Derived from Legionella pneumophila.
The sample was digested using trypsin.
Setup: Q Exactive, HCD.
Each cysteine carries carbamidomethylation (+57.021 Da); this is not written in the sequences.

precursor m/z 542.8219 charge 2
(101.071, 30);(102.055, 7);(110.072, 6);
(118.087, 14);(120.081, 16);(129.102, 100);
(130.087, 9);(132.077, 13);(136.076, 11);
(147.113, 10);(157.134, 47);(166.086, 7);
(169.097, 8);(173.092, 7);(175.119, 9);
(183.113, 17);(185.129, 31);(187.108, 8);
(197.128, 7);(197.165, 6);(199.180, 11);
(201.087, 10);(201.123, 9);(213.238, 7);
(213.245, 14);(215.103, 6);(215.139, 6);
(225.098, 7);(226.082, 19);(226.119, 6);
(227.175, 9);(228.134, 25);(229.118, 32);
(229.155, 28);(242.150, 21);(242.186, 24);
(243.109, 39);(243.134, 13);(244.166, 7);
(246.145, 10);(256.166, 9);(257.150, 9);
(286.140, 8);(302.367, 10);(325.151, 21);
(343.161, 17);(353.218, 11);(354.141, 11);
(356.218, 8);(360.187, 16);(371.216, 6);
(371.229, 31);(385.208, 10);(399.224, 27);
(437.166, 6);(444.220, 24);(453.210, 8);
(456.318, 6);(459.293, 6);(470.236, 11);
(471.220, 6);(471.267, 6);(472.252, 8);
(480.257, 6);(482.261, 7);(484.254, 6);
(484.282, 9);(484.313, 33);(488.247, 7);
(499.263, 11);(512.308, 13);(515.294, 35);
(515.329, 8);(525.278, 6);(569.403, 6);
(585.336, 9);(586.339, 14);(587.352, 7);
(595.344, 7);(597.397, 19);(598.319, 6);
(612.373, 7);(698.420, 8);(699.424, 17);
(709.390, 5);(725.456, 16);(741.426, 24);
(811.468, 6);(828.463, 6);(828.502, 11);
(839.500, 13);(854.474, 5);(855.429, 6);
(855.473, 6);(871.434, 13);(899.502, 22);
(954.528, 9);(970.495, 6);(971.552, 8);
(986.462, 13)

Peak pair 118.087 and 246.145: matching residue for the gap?
The residue matching the gap of 128.058 is glutamine (Q), residue mass 128.059.

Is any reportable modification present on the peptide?
Nope.

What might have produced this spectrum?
{"IKELLQNQV": "confident"}

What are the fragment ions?
| m/z | ion |
|---|---|
| 484.313 | b4 |
| 229.118 | y2-NH3 |
| 371.229 | b3 |
| 101.071 | immonium Q |
| 228.134 | y2-H2O |
| 242.186 | b2 |
| 597.397 | b5 |
| 343.161 | y3-NH3 |
| 725.456 | b6 |
| 360.187 | y3 |
| 118.087 | y1 |
| 839.500 | b7 |
| 470.236 | y4-H2O |
| 353.218 | b3-H2O |
| 246.145 | y2 |
| 954.528 | y8-NH3 |
| 484.282 | b8++ |
| 971.552 | y8 |
| 356.218 | int ELL |
| 102.055 | immonium E |
| 488.247 | y4 |
| 456.318 | a4 |
| 569.403 | a5 |
| 471.220 | y4-NH3 |
| 484.254 | int LQNQ |
Likely interfering peptide: IDNPEINLR, charge 2, m/z 542.29; its peaks: y1 175.119, y4 515.329, y6 741.426, y7 855.473, y8 970.495